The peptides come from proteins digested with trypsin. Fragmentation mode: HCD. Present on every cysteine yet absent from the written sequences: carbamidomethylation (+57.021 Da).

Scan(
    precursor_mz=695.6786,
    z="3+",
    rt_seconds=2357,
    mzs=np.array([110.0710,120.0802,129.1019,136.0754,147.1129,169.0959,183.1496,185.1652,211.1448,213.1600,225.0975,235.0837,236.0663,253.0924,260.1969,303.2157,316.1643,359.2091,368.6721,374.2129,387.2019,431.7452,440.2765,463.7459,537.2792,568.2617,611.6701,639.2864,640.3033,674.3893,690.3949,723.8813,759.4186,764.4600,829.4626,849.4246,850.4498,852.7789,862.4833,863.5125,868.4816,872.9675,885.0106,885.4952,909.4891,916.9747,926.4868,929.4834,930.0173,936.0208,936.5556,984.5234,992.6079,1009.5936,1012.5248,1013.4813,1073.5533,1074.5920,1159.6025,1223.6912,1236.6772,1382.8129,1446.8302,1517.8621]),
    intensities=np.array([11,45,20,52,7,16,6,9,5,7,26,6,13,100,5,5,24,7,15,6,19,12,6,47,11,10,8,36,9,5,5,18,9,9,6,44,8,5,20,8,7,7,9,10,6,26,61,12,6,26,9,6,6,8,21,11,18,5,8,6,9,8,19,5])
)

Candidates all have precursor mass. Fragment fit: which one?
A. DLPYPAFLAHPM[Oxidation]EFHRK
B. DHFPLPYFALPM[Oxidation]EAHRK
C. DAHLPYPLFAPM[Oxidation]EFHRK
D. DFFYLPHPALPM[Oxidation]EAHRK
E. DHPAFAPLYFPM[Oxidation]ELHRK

E, which is DHPAFAPLYFPM[Oxidation]ELHRK. Number of matched b and y ions: 3 for A, 5 for B, 3 for C, 3 for D and 13 for E.

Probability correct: 99%
Fragment annotation:
* 110.0710 = imm H
* 120.0802 = imm F
* 129.1019 = y1-H2O
* 136.0754 = imm Y
* 147.1129 = y1
* 169.0959 = int(PA)
* 183.1496 = int(PL-CO)
* 211.1448 = int(PL)
* 225.0975 = a2
* 235.0837 = b2-H2O
* 253.0924 = b2
* 303.2157 = y2
* 316.1643 = int(PAF)
* 368.6721 = b7(2+)
* 387.2019 = int(PAFA)
* 431.7452 = y7-CH4SO(2+)
* 440.2765 = y3
* 463.7459 = y7(2+)
* 537.2792 = y8(2+)
* 639.2864 = b6
* 723.8813 = y11(2+)
* 849.4246 = b8
* 862.4833 = y7-CH4SO
* 916.9747 = y15(2+)
* 926.4868 = y7
* 1073.5533 = y8